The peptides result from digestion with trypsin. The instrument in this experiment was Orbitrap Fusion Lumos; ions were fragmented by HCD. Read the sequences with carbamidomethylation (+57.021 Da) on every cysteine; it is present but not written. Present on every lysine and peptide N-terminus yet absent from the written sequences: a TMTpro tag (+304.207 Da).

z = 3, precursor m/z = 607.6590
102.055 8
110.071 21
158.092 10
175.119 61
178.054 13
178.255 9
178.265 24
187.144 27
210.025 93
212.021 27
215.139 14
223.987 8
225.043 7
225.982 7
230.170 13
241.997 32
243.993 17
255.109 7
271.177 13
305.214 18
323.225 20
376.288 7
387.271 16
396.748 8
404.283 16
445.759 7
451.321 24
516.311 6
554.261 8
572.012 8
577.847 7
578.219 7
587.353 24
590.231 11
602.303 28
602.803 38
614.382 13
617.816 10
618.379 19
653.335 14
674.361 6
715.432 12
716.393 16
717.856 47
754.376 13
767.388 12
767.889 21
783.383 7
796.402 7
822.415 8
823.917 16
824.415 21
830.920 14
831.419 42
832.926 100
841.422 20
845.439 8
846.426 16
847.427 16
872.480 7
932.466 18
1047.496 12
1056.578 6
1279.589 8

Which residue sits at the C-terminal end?
The residue is arginine (R).

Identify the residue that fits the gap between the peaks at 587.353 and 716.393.
Observed 129.040, residue mass 129.043, matched to glutamate (E).

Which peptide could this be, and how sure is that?
VVDRDSEEAEVIR (0.99)

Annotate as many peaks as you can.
{"102.055": "immonium E", "158.092": "y1-NH3", "175.119": "y1", "271.177": "y2-NH3", "305.214": "intact tag", "376.288": "a1", "387.271": "y3", "404.283": "b1", "516.311": "y4", "587.353": "y5", "602.303": "y10^2", "602.803": "y10^2 M+1", "617.816": "b8^2", "618.379": "b3", "653.335": "b9^2", "716.393": "y6", "717.856": "b10^2", "767.388": "b11^2", "767.889": "b11^2 M+1", "845.439": "y7", "872.480": "b5-NH3", "932.466": "y8", "1047.496": "y9"}

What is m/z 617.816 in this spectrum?
The peak at m/z 617.816 belongs to b8^2, i.e. the first 8 residues (VVDRDSEE), charge 2+.

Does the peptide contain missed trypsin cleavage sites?
The count is 1, after R4.

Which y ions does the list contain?
y1, y3, y4, y5, y6, y7, y8, y9 and y10.

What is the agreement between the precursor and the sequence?
The calculated value is m/z 607.6606, and the resulting error is -2.7 ppm.